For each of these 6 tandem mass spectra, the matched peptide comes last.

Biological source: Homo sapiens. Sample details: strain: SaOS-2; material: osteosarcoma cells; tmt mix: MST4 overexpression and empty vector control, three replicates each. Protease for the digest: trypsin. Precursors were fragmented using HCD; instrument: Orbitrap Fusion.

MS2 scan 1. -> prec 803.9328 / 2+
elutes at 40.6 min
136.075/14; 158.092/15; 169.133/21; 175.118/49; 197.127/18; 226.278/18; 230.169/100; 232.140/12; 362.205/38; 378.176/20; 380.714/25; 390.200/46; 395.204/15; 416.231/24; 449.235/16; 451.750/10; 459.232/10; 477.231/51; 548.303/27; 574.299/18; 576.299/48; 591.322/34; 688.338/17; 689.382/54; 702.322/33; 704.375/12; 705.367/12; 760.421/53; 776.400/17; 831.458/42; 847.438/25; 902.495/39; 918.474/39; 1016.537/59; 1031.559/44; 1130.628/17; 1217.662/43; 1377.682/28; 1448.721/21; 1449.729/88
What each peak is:
175.118  y1 +R
232.140  y2 +G
395.204  y3 +Y
591.322  y5 +PV
705.367  y6 +N
776.400  y7 +A
847.438  y8 +A
918.474  y9 +A
1031.559  y10 +L
1130.628  y11 +V
1217.662  y12 +S
390.200  b1 +[TMT6plex]-C[Carbamidomethyl]
477.231  b2 +S
576.299  b3 +V
689.382  b4 +L
760.421  b5 +A
831.458  b6 +A
902.495  b7 +A
1016.537  b8 +N
158.092  y1-NH3
378.176  y3-NH3
574.299  y5-NH3
688.338  y6-NH3
362.205  a1
449.235  a2
548.303  a3
169.133  int(PV-CO)
197.127  int(PV)
136.075  imm. Y
230.169  tag ion
Plausible peptides:
* [TMT6plex]-C[Carbamidomethyl]SVLAAANPVYGR (99%)
PTMs: a TMT 6/10/11-plex tag on the N-terminus and carbamidomethylation on C1
Monoisotopic mass: 1605.8500 Da
Protein: DNA replication licensing factor MCM3 (MCM3, P25205)
Position in protein: 446-458
Residues the ladder does not order: P9-V10

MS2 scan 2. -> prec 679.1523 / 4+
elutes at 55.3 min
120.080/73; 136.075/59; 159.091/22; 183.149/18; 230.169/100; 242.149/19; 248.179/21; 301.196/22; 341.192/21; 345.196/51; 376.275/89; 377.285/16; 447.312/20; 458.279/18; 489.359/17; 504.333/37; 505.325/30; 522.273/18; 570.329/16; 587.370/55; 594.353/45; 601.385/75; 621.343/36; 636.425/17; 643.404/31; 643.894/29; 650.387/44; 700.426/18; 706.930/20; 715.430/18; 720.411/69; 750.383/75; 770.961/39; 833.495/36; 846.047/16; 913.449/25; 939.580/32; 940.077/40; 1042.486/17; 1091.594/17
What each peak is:
376.275  y1 +K[TMT6plex]
587.370  y3 +PN
715.430  y4 +Q
650.387  b7²⁺
706.930  b8²⁺ +I
770.961  b9²⁺ +Q
120.080  imm. F
230.169  tag ion
Plausible peptides:
* [TMT6plex]-FPK[TMT6plex]PELEIQFTPLQPNK[TMT6plex] (90%)
PTMs: a TMT 6/10/11-plex tag on the N-terminus, a TMT 6/10/11-plex tag on K3 and a TMT 6/10/11-plex tag on K17
Monoisotopic mass: 2712.5823 Da
Protein: Kinesin-like protein KIF20B (KIF20B, Q96Q89)
Position in protein: 1618-1634
Residues the ladder does not order: F1-E7, F10-L13, P15-N16

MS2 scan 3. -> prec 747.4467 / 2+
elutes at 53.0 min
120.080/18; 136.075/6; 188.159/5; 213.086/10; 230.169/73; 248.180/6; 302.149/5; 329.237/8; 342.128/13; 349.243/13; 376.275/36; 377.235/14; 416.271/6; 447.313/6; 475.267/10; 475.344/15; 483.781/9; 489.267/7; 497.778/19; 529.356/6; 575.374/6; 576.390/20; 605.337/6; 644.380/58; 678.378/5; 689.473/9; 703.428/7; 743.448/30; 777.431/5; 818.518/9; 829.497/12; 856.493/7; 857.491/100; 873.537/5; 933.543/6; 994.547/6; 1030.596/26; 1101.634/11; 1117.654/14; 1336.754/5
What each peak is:
376.275  y1 +K[TMT6plex]
447.313  y2 +A
575.374  y3 +Q
703.428  y4 +Q
873.537  y6 +GI
1117.654  y8 +PF
377.235  b1 +[TMT6plex]-F
678.378  b4 +PFG
856.493  y6-NH3
349.243  a1
302.149  int(PFG)
120.080  imm. F
230.169  tag ion
Plausible peptides:
* [TMT6plex]-FPFGIQQAK[TMT6plex] (99%)
PTMs: a TMT 6/10/11-plex tag on the N-terminus and a TMT 6/10/11-plex tag on K9
Monoisotopic mass: 1492.8808 Da
Protein: AT-rich interactive domain-containing protein 1B (ARID1B, Q8NFD5)
Position in protein: 1973-1981
Residues the ladder does not order: P2-F3

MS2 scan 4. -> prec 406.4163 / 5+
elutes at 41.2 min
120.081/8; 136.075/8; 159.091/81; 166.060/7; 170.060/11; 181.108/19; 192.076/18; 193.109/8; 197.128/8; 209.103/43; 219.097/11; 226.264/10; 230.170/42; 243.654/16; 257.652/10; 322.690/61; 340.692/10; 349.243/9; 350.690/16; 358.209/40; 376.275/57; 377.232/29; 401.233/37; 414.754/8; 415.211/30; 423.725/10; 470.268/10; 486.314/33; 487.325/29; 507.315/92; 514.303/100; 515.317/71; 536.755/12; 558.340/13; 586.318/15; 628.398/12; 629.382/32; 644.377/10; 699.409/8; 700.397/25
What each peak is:
376.275  y1 +K[TMT6plex]
507.315  y2 +M
644.377  y3 +H
322.690  y3²⁺
358.209  y4²⁺ +A
414.754  y5²⁺ +I
377.232  b1 +[TMT6plex]-F
514.303  b2 +H
257.652  b2²⁺
350.690  b3²⁺ +W
415.211  b4²⁺ +E
536.755  b6²⁺ +QD
470.268  y6-NH3²⁺
349.243  a1
181.108  int(AH-CO)
209.103  int(AH)
120.081  imm. F
159.091  imm. W
230.170  tag ion
Plausible peptides:
* [TMT6plex]-FHWEQDQIAHMK[TMT6plex] (99%)
PTMs: a TMT 6/10/11-plex tag on the N-terminus and a TMT 6/10/11-plex tag on K12
Monoisotopic mass: 2027.0453 Da
Protein: ATP-binding cassette sub-family F member 2 (ABCF2, Q9UG63)
Position in protein: 328-339
Residues the ladder does not order: Q5-D6

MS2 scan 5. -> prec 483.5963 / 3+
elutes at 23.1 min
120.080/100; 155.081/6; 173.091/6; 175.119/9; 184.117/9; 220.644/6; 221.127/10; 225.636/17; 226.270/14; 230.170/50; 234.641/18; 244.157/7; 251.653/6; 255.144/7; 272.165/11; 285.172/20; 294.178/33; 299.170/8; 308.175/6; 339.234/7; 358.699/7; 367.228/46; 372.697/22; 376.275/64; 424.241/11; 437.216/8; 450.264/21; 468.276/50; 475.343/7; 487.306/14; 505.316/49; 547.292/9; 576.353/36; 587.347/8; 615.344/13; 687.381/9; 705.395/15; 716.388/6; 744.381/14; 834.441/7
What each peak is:
376.275  y1 +K[TMT6plex]
505.316  y2 +E
576.353  y3 +A
705.395  y4 +E
834.441  y5 +E
367.228  b1 +[TMT6plex]-H
184.117  b1²⁺
468.276  b2 +T
234.641  b2²⁺
615.344  b3 +F
308.175  b3²⁺
744.381  b4 +E
372.697  b4²⁺
437.216  b5²⁺ +E
487.306  y2-H2O
244.157  y2-H2O²⁺
687.381  y4-H2O
450.264  b2-H2O
225.636  b2-H2O²⁺
299.170  b3-H2O²⁺
339.234  a1
587.347  a3
716.388  a4
120.080  imm. F
230.170  tag ion
Plausible peptides:
* [TMT6plex]-HTFEEAEK[TMT6plex] (99%)
PTMs: a TMT 6/10/11-plex tag on the N-terminus and a TMT 6/10/11-plex tag on K8
Monoisotopic mass: 1447.7713 Da
Protein: Serine/threonine-protein kinase mTOR (MTOR, P42345)
Position in protein: 236-243
Residues the ladder does not order: none

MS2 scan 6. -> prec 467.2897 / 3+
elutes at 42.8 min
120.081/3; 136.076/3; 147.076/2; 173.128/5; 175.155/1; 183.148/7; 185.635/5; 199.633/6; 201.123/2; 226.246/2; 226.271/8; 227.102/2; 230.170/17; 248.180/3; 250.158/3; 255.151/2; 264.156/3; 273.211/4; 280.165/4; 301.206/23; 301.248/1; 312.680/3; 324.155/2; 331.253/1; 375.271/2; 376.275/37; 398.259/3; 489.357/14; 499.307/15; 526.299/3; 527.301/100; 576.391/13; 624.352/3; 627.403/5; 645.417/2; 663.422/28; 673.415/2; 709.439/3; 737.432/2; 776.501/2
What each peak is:
376.275  y1 +K[TMT6plex]
489.357  y2 +L
576.391  y3 +S
663.422  y4 +S
776.501  y5 +L
301.206  b1 +[TMT6plex]-A
398.259  b2 +P
527.301  b3 +E
624.352  b4 +P
737.432  b5 +L
645.417  y4-H2O
273.211  a1
499.307  a3
709.439  a5
173.128  int(LS-CO)
201.123  int(LS)
227.102  int(PE)
324.155  int(PEP)
230.170  tag ion
Plausible peptides:
* [TMT6plex]-APEPLSSLK[TMT6plex] (99%)
PTMs: a TMT 6/10/11-plex tag on the N-terminus and a TMT 6/10/11-plex tag on K9
Monoisotopic mass: 1398.8488 Da
Protein: CCR4-NOT transcription complex subunit 3 (CNOT3, O75175)
Position in protein: 536-544
Residues the ladder does not order: none